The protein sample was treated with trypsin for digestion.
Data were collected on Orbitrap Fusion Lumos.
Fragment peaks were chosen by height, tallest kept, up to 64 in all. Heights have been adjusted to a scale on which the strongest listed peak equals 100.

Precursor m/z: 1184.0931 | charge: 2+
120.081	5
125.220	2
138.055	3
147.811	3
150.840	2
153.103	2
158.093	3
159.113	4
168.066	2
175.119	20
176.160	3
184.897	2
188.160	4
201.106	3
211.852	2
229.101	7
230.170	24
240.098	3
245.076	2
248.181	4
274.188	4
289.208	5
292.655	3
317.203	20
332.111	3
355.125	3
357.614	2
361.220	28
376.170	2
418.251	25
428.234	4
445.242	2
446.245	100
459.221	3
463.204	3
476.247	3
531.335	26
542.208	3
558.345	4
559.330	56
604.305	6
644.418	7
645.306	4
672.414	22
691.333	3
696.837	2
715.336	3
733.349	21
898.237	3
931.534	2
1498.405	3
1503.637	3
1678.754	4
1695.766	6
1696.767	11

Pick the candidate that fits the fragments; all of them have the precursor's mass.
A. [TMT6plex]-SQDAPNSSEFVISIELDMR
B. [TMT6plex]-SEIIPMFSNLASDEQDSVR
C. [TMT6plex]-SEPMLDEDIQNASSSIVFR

Candidate B. Matched b and y fragment ions: 2 for A, 11 for B and 3 for C.

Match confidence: confident
Fragment matches:
ion	m/z
F immonium	120.081
y1-17	158.093
y1	175.119
int. PM-28	201.106
int. PM	229.101
whole tag	230.170
int. DE	245.076
y2	274.188
a1	289.208
b1	317.203
int. SDE	332.111
y3	361.220
int. PMF	376.170
a2	418.251
b2-18	428.234
b2	446.245
y4-17	459.221
int. PMFS	463.204
y4	476.247
a3	531.335
b3	559.330
y5	604.305
a4	644.418
b4	672.414
y6-18	715.336
y6	733.349
y15-17	1678.754
y15	1695.766
y15 13C	1696.767